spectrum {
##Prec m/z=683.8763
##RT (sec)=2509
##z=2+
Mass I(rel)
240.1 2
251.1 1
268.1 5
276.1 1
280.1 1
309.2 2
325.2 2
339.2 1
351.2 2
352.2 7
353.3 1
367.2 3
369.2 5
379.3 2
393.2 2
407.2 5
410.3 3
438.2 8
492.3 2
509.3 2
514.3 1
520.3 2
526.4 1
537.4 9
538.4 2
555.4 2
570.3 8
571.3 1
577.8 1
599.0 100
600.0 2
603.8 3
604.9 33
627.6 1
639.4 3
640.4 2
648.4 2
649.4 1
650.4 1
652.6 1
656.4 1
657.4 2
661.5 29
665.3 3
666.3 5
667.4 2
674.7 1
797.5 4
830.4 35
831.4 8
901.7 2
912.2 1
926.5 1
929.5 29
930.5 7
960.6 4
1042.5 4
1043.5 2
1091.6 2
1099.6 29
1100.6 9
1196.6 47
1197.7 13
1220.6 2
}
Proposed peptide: [Carbamidomethyl]-LPGLVFLYMEK
ID confidence: medium, 80%
Matched peaks:
m/z 240.1: a2
m/z 268.1: b2
m/z 276.1: y2
m/z 407.2: y3
m/z 410.3: a4
m/z 438.2: b4
m/z 509.3: a5
m/z 537.4: b5
m/z 538.4: b5 isotope
m/z 570.3: y4
m/z 571.3: y4 isotope
m/z 599.0: y10^2
m/z 665.3: y5-H2O
m/z 797.5: b7
m/z 830.4: y6
m/z 831.4: y6 isotope
m/z 929.5: y7
m/z 930.5: y7 isotope
m/z 960.6: b8
m/z 1042.5: y8
m/z 1043.5: y8 isotope
m/z 1091.6: b9
m/z 1099.6: y9
m/z 1100.6: y9 isotope
m/z 1196.6: y10
m/z 1197.7: y10 isotope
m/z 1220.6: b10

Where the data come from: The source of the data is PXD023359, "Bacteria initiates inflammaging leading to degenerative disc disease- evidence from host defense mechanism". Taxon: Homo sapiens. Sample details: clinical group: herniated disc. Enzymatic digestion was performed using trypsin. Mass spectrometer LTQ Orbitrap Velos, fragmentation CID. Fragment tolerance: 0.5 m/z.